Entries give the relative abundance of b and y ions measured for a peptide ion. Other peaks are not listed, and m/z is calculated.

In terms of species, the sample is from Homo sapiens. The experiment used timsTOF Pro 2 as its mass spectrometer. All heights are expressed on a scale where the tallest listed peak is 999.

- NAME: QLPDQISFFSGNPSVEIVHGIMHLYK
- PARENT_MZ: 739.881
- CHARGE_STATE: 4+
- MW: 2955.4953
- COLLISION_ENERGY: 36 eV
m/z;intensity;ion
242.150;694;b2
310.176;423;y2
454.230;371;b4
582.288;659;b5
605.842;545;y10^2
691.360;319;y5
695.372;336;b6
763.413;362;y13^2
782.404;301;b7
804.444;319;y6
811.940;999;y14^2
861.465;214;y7
897.472;401;y16^2
929.473;419;b8
940.988;401;y17^2
998.524;323;y8
1014.522;646;y18^2
1088.056;510;y19^2
1097.592;196;y9
1210.677;694;y10
1339.719;323;y11

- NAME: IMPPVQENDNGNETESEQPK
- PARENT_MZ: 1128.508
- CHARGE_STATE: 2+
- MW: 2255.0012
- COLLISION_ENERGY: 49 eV
m/z;intensity;ion
372.224;681;y3
501.267;668;y4
666.364;311;b6
818.389;999;y7
1024.477;195;b9
1061.475;376;y9
1232.539;454;y11

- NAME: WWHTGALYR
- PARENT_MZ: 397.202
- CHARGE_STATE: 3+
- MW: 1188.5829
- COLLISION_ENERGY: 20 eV
m/z;intensity;ion
334.651;417;b5^2
338.182;586;y2
340.690;301;y6^2
409.219;500;y7^2
451.266;274;y3
502.259;999;y8^2
510.225;283;b3
522.303;288;y4
579.325;503;y5
680.373;878;y6
739.331;228;b6
817.432;83;y7
852.415;110;b7
1003.511;270;y8

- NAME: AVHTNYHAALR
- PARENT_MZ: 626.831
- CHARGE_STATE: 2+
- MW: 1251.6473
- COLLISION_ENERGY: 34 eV
m/z;intensity;ion
308.172;433;b3
359.240;235;y3
430.277;594;y4
523.262;525;b5
567.336;999;y5
730.399;774;y6
844.442;493;y7
894.422;433;b8
945.490;424;y8
965.459;235;b9
1078.543;364;b10
1082.549;447;y9